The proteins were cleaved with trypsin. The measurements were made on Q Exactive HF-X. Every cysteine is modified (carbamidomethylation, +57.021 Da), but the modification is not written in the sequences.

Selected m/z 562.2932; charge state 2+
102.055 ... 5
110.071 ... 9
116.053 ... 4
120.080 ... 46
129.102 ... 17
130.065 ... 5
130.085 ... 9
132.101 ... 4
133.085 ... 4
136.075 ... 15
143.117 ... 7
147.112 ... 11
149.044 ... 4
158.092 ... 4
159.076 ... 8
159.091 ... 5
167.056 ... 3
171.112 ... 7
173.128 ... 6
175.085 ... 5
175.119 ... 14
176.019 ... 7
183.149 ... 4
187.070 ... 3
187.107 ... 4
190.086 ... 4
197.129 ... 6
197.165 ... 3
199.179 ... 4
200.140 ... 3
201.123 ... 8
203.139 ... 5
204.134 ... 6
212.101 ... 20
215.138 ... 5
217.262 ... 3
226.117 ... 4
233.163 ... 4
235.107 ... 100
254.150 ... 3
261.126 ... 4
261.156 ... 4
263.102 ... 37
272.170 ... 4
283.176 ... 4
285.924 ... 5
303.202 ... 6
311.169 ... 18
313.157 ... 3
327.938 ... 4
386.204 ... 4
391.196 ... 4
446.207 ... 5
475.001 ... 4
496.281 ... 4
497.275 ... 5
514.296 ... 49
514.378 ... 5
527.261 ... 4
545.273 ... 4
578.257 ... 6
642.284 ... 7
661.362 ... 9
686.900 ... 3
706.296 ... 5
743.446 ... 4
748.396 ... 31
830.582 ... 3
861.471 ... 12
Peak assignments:
147.112  y1 +K
204.134  y2 +G
303.202  y3 +V
514.296  y5 +PN
661.362  y6 +F
748.396  y7 +S
861.471  y8 +I
263.102  b2 +DF
129.102  y1-18
130.085  y1-17
187.107  y2-17
497.275  y5-17
235.107  a2
173.128  internal IS-28
201.123  internal IS
212.101  internal PN
233.163  internal FI-28
261.156  internal FI
311.169  internal PNV
120.080  Imm-F
Candidates: {"DFISFPNVGK": "confident, 99%"}
Calculated monoisotopic mass: 1122.5710 Da
Precursor error: +0.8 ppm
Intensity explained: 63%
Backbone bonds with an ion: 7 of 9